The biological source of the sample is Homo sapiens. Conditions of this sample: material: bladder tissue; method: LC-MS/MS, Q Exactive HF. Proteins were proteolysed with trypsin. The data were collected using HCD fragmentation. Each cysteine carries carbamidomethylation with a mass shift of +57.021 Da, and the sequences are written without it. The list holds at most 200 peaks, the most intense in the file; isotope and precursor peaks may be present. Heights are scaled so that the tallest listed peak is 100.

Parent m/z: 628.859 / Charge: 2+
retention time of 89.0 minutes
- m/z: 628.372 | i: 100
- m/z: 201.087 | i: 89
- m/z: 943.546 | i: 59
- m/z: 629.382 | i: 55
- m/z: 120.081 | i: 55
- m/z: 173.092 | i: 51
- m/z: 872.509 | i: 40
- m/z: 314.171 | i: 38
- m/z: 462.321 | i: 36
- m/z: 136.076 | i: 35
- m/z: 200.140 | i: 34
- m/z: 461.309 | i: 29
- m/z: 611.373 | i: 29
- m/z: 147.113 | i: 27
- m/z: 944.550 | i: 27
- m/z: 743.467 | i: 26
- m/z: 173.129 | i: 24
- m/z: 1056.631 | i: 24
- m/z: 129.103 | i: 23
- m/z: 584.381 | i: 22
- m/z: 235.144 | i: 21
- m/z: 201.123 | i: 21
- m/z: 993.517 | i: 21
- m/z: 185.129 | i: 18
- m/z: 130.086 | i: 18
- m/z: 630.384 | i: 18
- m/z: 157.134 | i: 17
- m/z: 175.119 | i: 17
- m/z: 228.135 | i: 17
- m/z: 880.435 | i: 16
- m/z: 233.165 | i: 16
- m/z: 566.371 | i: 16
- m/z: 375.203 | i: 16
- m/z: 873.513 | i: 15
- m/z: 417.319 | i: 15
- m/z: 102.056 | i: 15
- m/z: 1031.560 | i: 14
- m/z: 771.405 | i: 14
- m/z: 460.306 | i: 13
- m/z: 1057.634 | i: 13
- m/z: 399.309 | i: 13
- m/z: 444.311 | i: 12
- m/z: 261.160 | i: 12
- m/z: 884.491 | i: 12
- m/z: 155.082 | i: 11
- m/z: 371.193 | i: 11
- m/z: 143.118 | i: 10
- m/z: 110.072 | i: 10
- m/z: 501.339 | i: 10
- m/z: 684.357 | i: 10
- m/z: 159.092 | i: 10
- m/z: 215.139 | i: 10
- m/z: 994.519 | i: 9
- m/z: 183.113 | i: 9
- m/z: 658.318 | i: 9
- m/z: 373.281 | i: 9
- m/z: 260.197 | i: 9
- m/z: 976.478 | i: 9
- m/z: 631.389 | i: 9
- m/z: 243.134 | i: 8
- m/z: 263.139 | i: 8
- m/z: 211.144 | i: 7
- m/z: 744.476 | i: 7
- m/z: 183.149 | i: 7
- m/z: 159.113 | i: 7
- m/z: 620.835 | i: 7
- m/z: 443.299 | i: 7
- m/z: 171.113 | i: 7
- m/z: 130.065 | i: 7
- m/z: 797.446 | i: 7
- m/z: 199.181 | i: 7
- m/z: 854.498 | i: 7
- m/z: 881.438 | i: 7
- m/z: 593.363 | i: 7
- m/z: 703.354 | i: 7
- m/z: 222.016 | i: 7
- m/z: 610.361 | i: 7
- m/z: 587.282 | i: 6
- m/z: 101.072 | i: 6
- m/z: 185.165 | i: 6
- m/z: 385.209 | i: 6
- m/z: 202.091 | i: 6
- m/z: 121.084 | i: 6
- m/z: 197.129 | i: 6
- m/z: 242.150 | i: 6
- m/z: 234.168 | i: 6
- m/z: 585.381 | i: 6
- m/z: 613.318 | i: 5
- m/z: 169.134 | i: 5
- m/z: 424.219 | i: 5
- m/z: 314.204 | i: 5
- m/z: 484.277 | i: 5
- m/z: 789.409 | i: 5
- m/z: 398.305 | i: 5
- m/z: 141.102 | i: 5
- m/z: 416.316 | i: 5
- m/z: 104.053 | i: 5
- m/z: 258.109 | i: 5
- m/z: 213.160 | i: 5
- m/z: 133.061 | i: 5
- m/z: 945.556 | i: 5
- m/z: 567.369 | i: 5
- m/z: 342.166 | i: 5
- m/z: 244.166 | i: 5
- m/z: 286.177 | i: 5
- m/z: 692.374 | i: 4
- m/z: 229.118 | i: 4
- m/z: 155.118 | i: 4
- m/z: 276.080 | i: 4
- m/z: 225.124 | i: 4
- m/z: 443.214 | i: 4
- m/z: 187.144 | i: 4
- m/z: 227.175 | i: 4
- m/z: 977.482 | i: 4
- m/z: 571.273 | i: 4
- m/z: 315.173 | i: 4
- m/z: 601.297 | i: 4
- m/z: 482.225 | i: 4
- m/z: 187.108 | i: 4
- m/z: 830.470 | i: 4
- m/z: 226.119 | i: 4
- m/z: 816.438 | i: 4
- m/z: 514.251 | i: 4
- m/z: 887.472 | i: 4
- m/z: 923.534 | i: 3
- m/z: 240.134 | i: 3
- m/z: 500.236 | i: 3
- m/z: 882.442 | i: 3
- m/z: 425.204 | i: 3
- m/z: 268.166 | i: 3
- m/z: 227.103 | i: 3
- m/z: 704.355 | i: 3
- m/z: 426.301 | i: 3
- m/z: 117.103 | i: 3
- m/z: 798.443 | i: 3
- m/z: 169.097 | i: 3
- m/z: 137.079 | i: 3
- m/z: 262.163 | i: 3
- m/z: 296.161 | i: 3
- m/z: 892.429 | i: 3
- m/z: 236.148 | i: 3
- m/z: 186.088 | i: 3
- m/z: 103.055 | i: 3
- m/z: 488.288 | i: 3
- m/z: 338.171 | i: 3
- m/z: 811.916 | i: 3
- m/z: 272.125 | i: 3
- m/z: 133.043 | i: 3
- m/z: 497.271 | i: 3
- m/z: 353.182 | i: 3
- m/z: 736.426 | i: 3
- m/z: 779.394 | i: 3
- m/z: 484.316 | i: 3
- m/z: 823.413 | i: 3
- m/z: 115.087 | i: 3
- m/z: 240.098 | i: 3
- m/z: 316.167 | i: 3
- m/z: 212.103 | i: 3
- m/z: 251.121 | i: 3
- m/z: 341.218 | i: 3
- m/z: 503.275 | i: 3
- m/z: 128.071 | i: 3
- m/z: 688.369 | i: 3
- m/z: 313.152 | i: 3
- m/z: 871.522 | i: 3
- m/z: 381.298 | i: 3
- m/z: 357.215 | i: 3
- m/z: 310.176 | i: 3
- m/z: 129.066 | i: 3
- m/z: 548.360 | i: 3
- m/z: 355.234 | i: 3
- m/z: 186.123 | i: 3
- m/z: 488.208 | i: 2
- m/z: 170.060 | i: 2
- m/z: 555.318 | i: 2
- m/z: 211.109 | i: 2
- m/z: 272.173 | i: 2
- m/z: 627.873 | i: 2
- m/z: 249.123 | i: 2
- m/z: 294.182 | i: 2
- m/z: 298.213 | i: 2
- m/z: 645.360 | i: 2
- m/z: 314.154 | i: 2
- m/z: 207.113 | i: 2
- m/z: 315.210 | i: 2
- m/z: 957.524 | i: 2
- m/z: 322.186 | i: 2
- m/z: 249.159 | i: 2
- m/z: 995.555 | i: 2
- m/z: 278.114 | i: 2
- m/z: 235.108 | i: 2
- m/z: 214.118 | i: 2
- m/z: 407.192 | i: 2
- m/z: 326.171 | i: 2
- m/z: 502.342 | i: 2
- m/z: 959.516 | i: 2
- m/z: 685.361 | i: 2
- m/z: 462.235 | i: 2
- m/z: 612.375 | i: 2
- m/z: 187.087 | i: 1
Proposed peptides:
#1 AELAELEQLIK | 99%
Molecular formula: C56H97N13O19
Monoisotopic mass: 1255.7024 Da
Explained intensity: 31%
Cleavages seen: 8 of 10
Source protein: TRAF3-interacting protein 1 (TRAF3IP1, Q8TDR0)
Protein positions: 648-658
Species: Homo sapiens
Neutral mass: 1255.703 Da
Ion assignments: y1 at 147.113 | y2 at 260.197 | y3 at 373.281 | y4 at 501.339 | y6 at 743.467 | y7 at 872.509 | y8 at 943.546 | y9 at 1056.631 | b2 at 201.087 | b3 at 314.171 | b4 at 385.209 | b5 at 514.251 | y1-H2O at 129.103 | y1-NH3 at 130.086 | y4-NH3 at 484.316 | y7-H2O at 854.498 | b3-H2O at 296.161 | a2 at 173.092 | a3 at 286.177 | a4 at 357.215 | LEQ-H2O internal at 353.182 | QLI internal at 355.234 | LEQ internal at 371.193 | ELAE internal at 443.214 | LEQL internal at 484.277 | ELEQ internal at 500.236 | immonium Q at 101.072 | immonium E at 102.056 | b2 isotope at 202.091 | b3 isotope at 315.173 | y4 isotope at 502.342 | y6 isotope at 744.476 | y7 isotope at 873.513 | y8 isotope at 944.550 | y8 2nd isotope at 945.556 | y9 isotope at 1057.634